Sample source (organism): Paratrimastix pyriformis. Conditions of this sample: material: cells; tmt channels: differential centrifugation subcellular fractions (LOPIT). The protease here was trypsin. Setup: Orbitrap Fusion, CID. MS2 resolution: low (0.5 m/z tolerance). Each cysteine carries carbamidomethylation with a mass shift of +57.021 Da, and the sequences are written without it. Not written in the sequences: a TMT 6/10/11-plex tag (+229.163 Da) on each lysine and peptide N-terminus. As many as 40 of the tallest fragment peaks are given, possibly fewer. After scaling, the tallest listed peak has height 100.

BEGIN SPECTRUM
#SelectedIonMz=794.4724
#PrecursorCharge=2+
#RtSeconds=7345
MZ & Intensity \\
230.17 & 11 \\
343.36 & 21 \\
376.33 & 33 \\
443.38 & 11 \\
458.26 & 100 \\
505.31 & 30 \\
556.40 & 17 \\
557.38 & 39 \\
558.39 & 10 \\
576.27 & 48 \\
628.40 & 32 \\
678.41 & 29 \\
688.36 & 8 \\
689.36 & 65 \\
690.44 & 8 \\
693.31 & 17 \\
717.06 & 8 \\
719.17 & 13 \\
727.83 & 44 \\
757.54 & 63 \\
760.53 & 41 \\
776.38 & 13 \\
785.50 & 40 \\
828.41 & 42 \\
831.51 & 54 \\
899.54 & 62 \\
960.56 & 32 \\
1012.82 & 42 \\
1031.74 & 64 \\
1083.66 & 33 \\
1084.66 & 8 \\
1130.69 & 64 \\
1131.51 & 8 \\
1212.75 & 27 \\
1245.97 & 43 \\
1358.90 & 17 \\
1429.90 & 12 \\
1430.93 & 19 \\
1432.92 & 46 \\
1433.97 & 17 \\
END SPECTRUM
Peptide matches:
  LDVAEAALAEK: firm
Intensity explained: 71%
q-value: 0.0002
Protein's organism: Paratrimastix pyriformis
Order not shown by the fragments: none
Fragment ions: 376.33 is y1; 505.31 is y2; 576.27 is y3; 689.36 is y4; 760.53 is y5; 831.51 is y6; 960.56 is y7; 1031.74 is y8; 1130.69 is y9; 343.36 is b1; 458.26 is b2; 557.38 is b3; 628.40 is b4; 757.54 is b5; 828.41 is b6; 899.54 is b7; 1083.66 is b9; 1212.75 is b10; 785.50 is p-H2O^2; 690.44 is y4+i; 1084.66 is b9+i; 1131.51 is y9+i